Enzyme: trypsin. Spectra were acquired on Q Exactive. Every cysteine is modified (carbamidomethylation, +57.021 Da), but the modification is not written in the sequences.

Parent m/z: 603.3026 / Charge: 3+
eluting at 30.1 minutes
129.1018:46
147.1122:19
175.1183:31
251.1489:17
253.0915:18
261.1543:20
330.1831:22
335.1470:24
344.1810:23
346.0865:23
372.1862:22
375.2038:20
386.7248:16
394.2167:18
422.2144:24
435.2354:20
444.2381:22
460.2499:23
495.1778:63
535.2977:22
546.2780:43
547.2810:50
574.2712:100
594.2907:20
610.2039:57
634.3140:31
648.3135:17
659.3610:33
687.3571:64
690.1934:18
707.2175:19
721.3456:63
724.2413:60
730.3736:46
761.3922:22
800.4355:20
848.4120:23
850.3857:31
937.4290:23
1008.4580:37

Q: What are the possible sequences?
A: LAHDHILSAESSSAQNK
Reliability: very strong

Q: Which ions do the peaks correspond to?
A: 129.1018 y(1)-18; 147.1122 y(1); 251.1489 internal HI; 253.0915 internal HD; 261.1543 y(2); 344.1810 b(6)(2+); 372.1862 y(3)-17; 435.2354 b(8)-18(2+); 444.2381 b(8)(2+); 460.2499 y(4); 546.2780 a(5); 547.2810 y(5); 574.2712 b(5); 634.3140 y(6); 659.3610 a(6); 687.3571 b(6); 721.3456 y(7); 800.4355 b(7); 850.3857 y(8); 1008.4580 y(10)

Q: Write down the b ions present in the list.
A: b5, b6, b7 and b8.

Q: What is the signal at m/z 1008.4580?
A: Peak at m/z 1008.4580, assigned y(10): the last 10 residues (SAESSSAQNK), charge 1+.

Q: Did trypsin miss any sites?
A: Zero.